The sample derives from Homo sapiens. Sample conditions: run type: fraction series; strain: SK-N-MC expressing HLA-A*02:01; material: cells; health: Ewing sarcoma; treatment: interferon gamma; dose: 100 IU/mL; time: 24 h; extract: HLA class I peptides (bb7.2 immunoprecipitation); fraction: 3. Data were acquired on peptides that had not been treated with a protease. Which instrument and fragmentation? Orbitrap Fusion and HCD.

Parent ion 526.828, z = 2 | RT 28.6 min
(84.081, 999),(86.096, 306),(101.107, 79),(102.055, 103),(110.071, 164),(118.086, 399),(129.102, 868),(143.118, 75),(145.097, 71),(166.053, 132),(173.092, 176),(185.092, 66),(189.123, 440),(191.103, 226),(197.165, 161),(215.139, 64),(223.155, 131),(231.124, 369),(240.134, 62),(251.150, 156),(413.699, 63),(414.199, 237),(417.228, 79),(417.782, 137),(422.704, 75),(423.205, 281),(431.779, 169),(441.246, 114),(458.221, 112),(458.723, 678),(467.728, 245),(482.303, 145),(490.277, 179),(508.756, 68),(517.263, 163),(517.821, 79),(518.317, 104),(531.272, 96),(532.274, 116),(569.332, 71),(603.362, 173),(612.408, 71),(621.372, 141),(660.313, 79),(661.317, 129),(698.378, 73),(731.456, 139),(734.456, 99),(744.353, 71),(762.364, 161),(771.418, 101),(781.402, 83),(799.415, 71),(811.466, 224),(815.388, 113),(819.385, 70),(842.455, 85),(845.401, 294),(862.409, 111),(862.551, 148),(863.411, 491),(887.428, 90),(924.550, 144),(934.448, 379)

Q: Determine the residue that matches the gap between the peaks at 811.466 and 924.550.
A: A gap of 113.084 fits leucine or isoleucine (L/I), residue mass 113.084.

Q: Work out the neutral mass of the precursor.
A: The m/z less the proton mass (1.00728), all multiplied by 2, is 1051.641 Da.

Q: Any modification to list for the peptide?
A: No, none.

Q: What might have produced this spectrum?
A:
  KLLEKHITA | very high, 99%

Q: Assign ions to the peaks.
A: immonium K-NH3 at 84.08, immonium L/I at 86.10, a1 at 101.11, immonium E at 102.06, immonium H at 110.07, y2-H2O at 173.09, y2 at 191.10, b7++ at 431.78, y4 at 441.25, b8++ at 482.30, parent-H2O++ at 517.82, parent-NH3++ at 518.32, b5 at 612.41, y6 at 698.38, b6-H2O at 731.46, y7 at 811.47, b7 at 862.55, y8 at 924.55
Probable second peptide in the scan: RLM[Oxidation]NETTAV [z=2] - y1 at 118.09, y2 at 189.12, b3 at 417.23, b4 at 531.27, b5 at 660.31, b7 at 862.41